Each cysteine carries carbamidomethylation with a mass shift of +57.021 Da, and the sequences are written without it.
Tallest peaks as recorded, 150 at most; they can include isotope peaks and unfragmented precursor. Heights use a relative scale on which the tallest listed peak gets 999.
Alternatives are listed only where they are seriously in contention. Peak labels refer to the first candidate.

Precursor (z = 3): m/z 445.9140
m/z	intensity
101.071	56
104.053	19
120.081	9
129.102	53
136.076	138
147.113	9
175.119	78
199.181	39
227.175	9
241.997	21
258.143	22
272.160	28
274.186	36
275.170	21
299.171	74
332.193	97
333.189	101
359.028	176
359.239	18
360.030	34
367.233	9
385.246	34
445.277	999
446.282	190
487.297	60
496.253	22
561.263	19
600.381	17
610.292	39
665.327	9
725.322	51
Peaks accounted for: immonium Y (136.076); y1 (175.119); a2 (199.181); b2 (227.175); internal-ISA (272.160); y3 (333.189); b4-H2O (367.233); b4 (385.246); y4 (496.253); y6 (610.292); y7 (725.322)
Candidate sequences:
#1 LISALLDGGYSAR | confident, 99%
Modified residues: none
Elemental formula: C59H98N16O19
Calculated mass: 1334.7194 Da
Share of listed intensity explained: 22%
Bonds covered: 7 of 12
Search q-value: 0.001
Protein match: Processin peptidase (PP_5112, Q88CR8)
Organism: Pseudomonas putida
Measured neutral mass: 1334.720 Da
Order taken from the database: S3-A4, S11-A12

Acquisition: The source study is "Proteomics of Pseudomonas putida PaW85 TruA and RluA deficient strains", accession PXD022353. The analysed material came from Pseudomonas putida KT2440. Sample conditions: strain: PaW85 (KT2440 isogenic); material: whole cells; genotype: truA deletion; medium: M9 glucose + casamino acids; time: mid-log phase. Proteins were digested with trypsin. Data acquired on LTQ Orbitrap XL.